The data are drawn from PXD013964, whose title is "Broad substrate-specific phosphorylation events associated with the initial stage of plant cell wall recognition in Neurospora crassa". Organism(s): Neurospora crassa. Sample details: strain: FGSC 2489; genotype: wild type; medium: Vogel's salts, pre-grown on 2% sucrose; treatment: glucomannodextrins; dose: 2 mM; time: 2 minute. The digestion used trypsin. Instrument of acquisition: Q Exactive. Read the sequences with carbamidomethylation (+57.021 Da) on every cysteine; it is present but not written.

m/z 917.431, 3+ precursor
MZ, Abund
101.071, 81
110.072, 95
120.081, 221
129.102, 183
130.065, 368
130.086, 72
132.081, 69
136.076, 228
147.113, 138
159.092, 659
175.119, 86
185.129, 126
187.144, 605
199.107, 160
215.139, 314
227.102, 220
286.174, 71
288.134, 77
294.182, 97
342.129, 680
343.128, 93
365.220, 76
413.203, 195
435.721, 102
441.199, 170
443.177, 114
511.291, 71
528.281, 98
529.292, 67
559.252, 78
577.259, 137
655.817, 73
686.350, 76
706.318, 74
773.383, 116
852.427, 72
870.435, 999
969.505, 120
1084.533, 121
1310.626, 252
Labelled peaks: immonium F = 120.081; y1-H2O = 129.102; y1-NH3 = 130.086; immonium Y = 136.076; y1 = 147.113; immonium W = 159.092; internal-IA = 185.129; a2 = 187.144; internal-TP = 199.107; b2 = 215.139; internal-PE = 227.102; b3 = 286.174; internal-TW = 288.134; y2 = 294.182; internal-PED = 342.129; y3 = 365.220; y8++ = 435.721; internal-PEDV = 441.199; internal-TPED = 443.177; b6-H2O = 511.291; y4 = 528.281; internal-PSGTYA = 577.259; y12++ = 655.817; y6 = 686.350; y7 = 773.383; y8-H2O = 852.427; y8 = 870.435; y9 = 969.505; y10 = 1084.533; y12 = 1310.626
Suggested sequence: TIASGVTGDSYTWTPEDVPSGTYAFK (99%)
Modified residues: none | Formula: C124H180N28O43 | Monoisotopic mass: 2749.2759 Da | Explained intensity: 84% | Source protein: Anchored cell wall protein 2 (acw-2, Q7SGG5) | Location: 63-88 | Observed mass: 2749.271 Da | Residues the ladder does not order: T1-I2, S4-T14, P15-E16, G21-T22